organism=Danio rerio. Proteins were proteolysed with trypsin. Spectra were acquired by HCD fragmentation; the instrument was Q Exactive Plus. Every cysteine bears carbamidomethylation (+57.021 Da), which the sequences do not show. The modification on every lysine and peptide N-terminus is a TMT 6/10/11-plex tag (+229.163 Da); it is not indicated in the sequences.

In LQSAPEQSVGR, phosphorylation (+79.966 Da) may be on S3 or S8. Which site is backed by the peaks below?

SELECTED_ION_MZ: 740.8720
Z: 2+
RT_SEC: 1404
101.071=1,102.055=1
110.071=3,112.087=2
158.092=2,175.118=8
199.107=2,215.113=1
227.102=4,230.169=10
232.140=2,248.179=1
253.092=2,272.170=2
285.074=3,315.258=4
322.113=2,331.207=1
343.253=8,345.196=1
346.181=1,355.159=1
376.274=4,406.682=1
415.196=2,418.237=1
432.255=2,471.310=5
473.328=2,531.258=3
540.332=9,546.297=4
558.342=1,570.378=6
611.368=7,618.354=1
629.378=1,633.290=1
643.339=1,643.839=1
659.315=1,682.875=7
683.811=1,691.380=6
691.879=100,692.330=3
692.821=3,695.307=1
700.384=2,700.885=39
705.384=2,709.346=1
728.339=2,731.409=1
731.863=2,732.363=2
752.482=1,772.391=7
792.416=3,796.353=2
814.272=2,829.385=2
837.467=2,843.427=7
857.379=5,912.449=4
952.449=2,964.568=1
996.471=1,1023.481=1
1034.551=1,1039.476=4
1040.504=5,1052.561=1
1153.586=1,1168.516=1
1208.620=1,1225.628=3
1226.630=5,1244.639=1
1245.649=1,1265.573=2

Position of the modification: S3. Written out: LQS(+79.97)APEQSVGR. S3 fits y5 at 546.297, y7 at 772.391 and y8 at 843.427; the alternative, S8, fails to.

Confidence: near certain, 99%
Fragment assignments:
175.118: y1
232.140: y2
331.207: y3
418.237: y4
546.297: y5
772.391: y7
843.427: y8
343.253: b1
471.310: b2
709.346: b4
158.092: y1-NH3
215.113: y2-NH3
912.449: y9-H3PO4
1040.504: y10-H3PO4
540.332: b3-H3PO4
611.368: b4-H3PO4
837.467: b6-H3PO4
1052.561: b8-H3PO4
315.258: a1
691.879: precursor-H3PO4++
731.863: precursor-H2O++
199.107: internal PE-CO
227.102: internal PE
355.159: internal PEQ
101.071: immonium Q
102.055: immonium E
112.087: immonium R-NH3
230.169: cleaved tag
732.363: precursor-H2O++ M+1